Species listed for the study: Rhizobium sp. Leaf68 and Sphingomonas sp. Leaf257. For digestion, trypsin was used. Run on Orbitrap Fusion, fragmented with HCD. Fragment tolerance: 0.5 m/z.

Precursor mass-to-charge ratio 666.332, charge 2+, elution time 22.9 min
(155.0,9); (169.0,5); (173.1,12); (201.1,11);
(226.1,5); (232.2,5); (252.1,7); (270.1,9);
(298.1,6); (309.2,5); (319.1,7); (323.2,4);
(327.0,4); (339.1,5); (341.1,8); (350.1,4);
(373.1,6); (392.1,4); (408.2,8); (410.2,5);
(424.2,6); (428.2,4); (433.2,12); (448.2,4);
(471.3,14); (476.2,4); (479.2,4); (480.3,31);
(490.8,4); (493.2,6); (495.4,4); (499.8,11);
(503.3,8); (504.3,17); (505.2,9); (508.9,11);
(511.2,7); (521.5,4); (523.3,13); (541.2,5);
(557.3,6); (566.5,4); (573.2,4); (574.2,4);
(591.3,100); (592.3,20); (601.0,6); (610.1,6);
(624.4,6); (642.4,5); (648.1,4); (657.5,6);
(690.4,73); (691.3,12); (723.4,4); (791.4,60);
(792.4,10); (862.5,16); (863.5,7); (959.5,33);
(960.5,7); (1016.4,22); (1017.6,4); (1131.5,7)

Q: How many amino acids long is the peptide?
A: Residue count: 14.

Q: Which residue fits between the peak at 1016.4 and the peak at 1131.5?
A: The distance between the peaks is 115.1, which fits the residue mass of aspartate (D), 115.0.

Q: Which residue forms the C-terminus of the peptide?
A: Residue: arginine (R).

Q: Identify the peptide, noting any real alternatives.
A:
- LSDGPATVSANSGR, probability 99%

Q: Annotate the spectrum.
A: a2 (173.1), b2 (201.1), y2 (232.2), b3-H2O (298.1), y3 (319.1), b4 (373.1), y4 (433.2), y10-H2O++ (471.3), y10++ (480.3), y11-H2O++ (499.8), y5 (504.3), y11++ (508.9), b6-H2O (523.3), b6 (541.2), y12++ (566.5), y6-H2O (573.2), y6 (591.3), y6 iso1 (592.3), b7-H2O (624.4), b7 (642.4), p-H2O++ (657.5), y7 (690.4), y7 iso1 (691.3), b8-H2O (723.4), y8 (791.4), y8 iso1 (792.4), y9 (862.5), y9 iso1 (863.5), y10 (959.5), y10 iso1 (960.5), y11 (1016.4), y11 iso1 (1017.6), y12 (1131.5)

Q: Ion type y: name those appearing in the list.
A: y2, y3, y4, y5, y6, y7, y8, y9, y10, y11 and y12.